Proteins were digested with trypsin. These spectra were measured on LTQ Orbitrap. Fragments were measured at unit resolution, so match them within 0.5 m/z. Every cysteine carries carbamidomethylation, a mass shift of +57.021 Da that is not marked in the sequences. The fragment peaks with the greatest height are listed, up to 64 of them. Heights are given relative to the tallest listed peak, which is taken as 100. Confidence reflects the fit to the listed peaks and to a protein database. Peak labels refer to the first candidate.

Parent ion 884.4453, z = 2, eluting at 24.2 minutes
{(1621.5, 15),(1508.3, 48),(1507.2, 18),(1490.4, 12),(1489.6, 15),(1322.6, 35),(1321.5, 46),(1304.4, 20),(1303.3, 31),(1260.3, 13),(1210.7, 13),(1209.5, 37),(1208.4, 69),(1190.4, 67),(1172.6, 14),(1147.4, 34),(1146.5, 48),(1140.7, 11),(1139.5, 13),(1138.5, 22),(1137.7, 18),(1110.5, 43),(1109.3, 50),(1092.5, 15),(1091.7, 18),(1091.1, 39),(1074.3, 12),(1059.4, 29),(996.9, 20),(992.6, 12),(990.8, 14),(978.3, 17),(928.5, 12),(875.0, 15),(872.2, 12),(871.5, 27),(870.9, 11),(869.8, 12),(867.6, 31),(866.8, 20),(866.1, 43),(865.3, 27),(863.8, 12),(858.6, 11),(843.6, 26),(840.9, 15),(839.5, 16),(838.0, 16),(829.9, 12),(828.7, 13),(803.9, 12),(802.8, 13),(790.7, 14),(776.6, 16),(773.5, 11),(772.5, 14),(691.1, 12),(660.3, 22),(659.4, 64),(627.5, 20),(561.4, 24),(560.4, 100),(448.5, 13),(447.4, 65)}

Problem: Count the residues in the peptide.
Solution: The peptide has 15 residues.

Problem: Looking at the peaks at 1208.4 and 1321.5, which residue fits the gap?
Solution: The interval measures 113.1 and matches leucine or isoleucine (L/I), residue mass 113.1.

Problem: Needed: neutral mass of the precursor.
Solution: Computed: 1766.876 Da. Method: (m/z − 1.00728) × 2.

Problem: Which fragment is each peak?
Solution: 447.4 y3 +WNK, 560.4 y4 +L, 659.4 y5 +V, 772.5 y6 +I, 843.6 y7 +A, 1059.4 y9 +SE, 1146.5 y10 +S, 1109.3 b10, 1208.4 b11 +V, 1321.5 b12 +L, 691.1 b6-H2O, 978.3 b9-H2O, 1489.6 b13-H2O, 448.5 y3 isotope, 561.4 y4 isotope, 660.3 y5 isotope, 1110.5 b10 isotope, 1147.4 y10 isotope, 1209.5 b11 isotope, 1322.6 b12 isotope, 1490.4 b13-H2O isotope

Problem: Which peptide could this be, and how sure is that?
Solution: EYTDLSSEAIVLWNK
Match confidence: almost certain, 99%
Close rivals: n/a

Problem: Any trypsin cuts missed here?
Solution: No site was missed.

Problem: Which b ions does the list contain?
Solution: b10, b11 and b12.

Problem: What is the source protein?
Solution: FAD dependent oxidoreductase (LEL_03821, A0A168JEI7, Akanthomyces lecanii), residues 70 to 84.